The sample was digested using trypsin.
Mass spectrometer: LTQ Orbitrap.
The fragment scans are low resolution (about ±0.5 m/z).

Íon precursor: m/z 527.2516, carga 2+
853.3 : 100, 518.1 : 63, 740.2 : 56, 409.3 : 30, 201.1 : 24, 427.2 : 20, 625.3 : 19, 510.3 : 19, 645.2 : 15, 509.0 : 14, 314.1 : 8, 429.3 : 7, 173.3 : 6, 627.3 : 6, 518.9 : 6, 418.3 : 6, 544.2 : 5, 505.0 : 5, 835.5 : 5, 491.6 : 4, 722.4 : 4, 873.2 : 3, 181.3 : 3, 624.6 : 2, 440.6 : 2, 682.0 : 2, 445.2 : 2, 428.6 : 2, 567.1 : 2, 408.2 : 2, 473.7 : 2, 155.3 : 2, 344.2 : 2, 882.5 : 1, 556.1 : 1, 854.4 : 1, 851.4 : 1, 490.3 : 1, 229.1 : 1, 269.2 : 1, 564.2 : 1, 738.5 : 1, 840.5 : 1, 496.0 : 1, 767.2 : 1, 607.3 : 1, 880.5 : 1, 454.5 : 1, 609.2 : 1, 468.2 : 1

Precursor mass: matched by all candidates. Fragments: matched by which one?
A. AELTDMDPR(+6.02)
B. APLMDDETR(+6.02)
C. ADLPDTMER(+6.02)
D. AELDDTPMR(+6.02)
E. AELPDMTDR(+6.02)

AELDDTPMR(+6.02), candidate D. Matching the b and y ions to the spectrum gives 8 for A, 3 for B, 3 for C, 14 for D and 8 for E.

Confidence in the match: firm, 99%
Identified fragments:
853.3  y7
518.1  prec-18^2+
740.2  y6
409.3  y3
201.1  b2
427.2  y7^2+
625.3  y5
510.3  y4
645.2  b6
314.1  b3
429.3  b4
627.3  b6-18
418.3  y7-18^2+
544.2  b5
835.5  y7-18
722.4  y6-18
873.2  b8
181.3  y1
854.4  y7 isotope